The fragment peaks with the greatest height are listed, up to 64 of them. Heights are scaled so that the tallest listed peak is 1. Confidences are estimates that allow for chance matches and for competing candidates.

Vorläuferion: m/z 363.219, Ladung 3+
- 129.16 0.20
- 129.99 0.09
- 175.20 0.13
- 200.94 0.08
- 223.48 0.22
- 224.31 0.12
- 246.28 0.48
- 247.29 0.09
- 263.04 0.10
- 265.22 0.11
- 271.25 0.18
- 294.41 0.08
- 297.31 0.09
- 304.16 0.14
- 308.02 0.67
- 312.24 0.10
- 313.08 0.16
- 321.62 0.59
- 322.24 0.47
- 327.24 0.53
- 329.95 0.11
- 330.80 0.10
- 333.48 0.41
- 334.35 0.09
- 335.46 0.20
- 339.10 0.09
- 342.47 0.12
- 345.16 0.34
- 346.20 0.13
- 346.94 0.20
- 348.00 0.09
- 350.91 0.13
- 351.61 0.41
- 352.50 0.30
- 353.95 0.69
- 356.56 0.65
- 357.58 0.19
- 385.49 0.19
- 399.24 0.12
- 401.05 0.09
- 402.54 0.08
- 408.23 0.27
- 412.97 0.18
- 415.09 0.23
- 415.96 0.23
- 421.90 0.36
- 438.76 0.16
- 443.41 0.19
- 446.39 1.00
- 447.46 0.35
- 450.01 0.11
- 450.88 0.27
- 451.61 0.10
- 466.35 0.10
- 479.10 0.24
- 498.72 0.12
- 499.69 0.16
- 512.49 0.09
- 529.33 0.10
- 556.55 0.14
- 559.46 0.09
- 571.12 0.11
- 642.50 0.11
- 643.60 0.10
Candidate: LKASELSLAR, probability 90%
Modifications: none
Elemental formula: C47H86N14O15
Monoisotopic mass: 1086.6397 Da
Share of listed intensity explained: 26%
Precursor neutral mass: 1086.635 Da
Peaks accounted for:
y4 446.39
b6++ 321.62
y2 246.28
b8++ 421.90
y4 M+1 447.46
y6++ 345.16
y1 175.20
b5++ 265.22
b6 642.50
b5 529.33
y5 559.46

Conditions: Organism: Magallana gigas. Experimental condition: material: gill mitochondria. Proteins were cut into peptides with trypsin. Which fragmentation method? CID. Expect fragment mass errors of up to 0.5 m/z.